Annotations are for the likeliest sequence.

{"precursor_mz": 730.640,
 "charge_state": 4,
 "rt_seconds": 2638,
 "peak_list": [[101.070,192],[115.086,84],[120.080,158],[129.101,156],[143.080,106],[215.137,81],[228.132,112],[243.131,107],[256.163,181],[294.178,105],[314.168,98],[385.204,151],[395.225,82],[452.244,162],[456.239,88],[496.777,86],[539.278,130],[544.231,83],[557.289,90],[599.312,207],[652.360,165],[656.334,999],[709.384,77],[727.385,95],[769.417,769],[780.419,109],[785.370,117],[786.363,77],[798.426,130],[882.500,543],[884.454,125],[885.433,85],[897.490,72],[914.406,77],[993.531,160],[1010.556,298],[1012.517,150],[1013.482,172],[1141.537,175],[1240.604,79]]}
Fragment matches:
101.07 imm. Q
115.09 a2
120.08 imm. F
129.10 y1-H2O
143.08 b2
215.14 internal TL
228.13 internal QV
243.13 internal LE
256.16 b3
294.18 y2
314.17 internal ALE
385.20 b4
395.23 y3
452.24 y4
456.24 b5
496.78 y9-H2O++
539.28 b6-H2O
557.29 b6
599.31 y5
652.36 b7-H2O
656.33 y6
709.38 b8-H2O
727.39 b8
769.42 y7
780.42 b9-H2O
798.43 b9
882.50 y8
897.49 b10
993.53 y9-NH3
1010.56 y9
Interpretation: AALEATLGAVEGALKDGDQVQLIGFGTFK
Chance of being right: 0.99
Modifications: none | Theoretical neutral mass: 2918.5389 Da | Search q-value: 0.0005 | Protein match: DNA-binding protein HU-alpha (hupA, Q9KV83)

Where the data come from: Sample organism: Vibrio cholerae O1 biovar El Tor str. N16961. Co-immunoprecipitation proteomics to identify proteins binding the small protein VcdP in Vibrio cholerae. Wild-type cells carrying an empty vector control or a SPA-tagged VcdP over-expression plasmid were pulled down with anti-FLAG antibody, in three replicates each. The sample: material: cell lysate immunoprecipitate; genotype: wild type with SPA-tagged vcdP over-expression plasmid; treatment: anti-FLAG pull-down; medium: LB; time: mid-log phase. The digesting enzyme was trypsin. Run on Q Exactive Plus, fragmented with HCD.